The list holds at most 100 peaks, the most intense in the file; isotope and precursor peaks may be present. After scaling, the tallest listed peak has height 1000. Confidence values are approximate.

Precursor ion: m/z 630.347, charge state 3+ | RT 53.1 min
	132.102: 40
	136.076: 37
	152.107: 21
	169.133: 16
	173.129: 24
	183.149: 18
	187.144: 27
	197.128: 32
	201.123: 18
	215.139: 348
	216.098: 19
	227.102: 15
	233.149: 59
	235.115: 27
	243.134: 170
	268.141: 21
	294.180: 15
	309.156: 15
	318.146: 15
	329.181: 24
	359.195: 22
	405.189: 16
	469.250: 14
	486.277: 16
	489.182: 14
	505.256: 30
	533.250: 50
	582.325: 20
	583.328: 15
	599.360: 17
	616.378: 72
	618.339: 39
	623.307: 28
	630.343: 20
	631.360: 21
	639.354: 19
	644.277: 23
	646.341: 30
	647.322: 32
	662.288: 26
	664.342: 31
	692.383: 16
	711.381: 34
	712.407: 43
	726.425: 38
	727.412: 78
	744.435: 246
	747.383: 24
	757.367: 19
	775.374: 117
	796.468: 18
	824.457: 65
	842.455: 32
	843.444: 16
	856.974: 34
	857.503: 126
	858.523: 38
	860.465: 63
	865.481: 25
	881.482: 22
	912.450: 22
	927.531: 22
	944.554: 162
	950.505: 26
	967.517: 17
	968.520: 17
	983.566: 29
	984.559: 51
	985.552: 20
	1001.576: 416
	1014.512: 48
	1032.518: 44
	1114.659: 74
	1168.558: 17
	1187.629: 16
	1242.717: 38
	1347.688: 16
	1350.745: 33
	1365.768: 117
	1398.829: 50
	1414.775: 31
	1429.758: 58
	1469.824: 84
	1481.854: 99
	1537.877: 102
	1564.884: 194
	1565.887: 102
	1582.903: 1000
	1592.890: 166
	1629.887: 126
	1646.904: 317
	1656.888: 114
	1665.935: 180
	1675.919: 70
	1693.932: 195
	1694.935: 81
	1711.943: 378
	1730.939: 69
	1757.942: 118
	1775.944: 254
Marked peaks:
132.102  y1
173.129  int(SL-CO)
201.123  int(SL)
215.139  a2
216.098  int(NT)
233.149  y2
243.134  b2
329.181  y3-H2O
405.189  int(TM[Oxidation]R)
533.250  int(TM[Oxidation]RQ)
616.378  y5
647.322  b5
711.381  b6-CH4SO
726.425  y6-H2O
727.412  y6-NH3
744.435  y6
747.383  a6
757.367  b6-H2O
775.374  b6
824.457  b7-CH4SO
881.482  b8-CH4SO
927.531  y8-NH3
944.554  y8
968.520  b9-CH4SO
983.566  y9-H2O
1001.576  y9
1014.512  b9-H2O
1032.518  b9
1114.659  y10
1242.717  y11
1365.768  b12-CH4SO
1398.829  y12
1429.758  b12
1481.854  y13-CH4SO
1582.903  y14-CH4SO
1592.890  b14-CH4SO
1629.887  y14-NH3
1646.904  y14
1656.888  b14
1693.932  b15-CH4SO
1694.935  b15-CH4SO iso1
1711.943  y15-CH4SO
1757.942  b15
1775.944  y15
Sequences that fit: {"LETM[Oxidation]RQLGSLQRLNTL": "high"}
PTMs: oxidation on M4; Bond coverage: 13 of 15; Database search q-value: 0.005; Protein match: Ameloblastin (AMBN, Q9NP70); Residues: 44-59; Species: Homo sapiens; Observed mass: 1888.019 Da; Order not fixed by the main ion series: T3-M4, L13-N14

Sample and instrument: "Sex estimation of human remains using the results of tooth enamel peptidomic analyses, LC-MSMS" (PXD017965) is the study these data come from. The sample was sourced from Homo sapiens. Sample details: material: tooth enamel (archaeological remains). No protease was added before measurement. Acquisition was done on Q Exactive.